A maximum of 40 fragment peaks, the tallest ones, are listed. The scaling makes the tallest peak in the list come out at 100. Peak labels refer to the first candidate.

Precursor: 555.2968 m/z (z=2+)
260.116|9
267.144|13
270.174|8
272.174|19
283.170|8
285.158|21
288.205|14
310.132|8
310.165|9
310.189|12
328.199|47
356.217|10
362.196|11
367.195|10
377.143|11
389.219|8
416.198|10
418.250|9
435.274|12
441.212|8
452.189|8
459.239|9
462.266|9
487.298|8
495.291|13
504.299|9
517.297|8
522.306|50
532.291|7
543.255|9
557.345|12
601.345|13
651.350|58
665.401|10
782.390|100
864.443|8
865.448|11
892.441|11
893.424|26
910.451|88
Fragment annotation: y2 +LR at 288.205; y3 +F at 435.274; y4 +S at 522.306; y5 +E at 651.350; y6 +M at 782.390; y7 +Q at 910.451; b3 +AKQ at 328.199; b4 +M at 459.239; y3-NH3 at 418.250; y4-H2O at 504.299; y7-H2O at 892.441; y7-NH3 at 893.424; b3-H2O at 310.189
Best match: AKQMESFLR, 0.99
Formula: C48H80N14O14S
Monoisotopic mass: 1108.5699 Da
Cleavages seen: 6 of 8
Observed mass: 1108.579 Da
Residues the ladder does not order: A1-K2, L8-R9

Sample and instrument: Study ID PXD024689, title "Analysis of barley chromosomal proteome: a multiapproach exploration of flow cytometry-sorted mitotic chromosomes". organism=Hordeum vulgare. Recorded for this sample: strain: Morex. The protein sample was treated with trypsin for digestion. Measurements were performed with maXis as the instrument.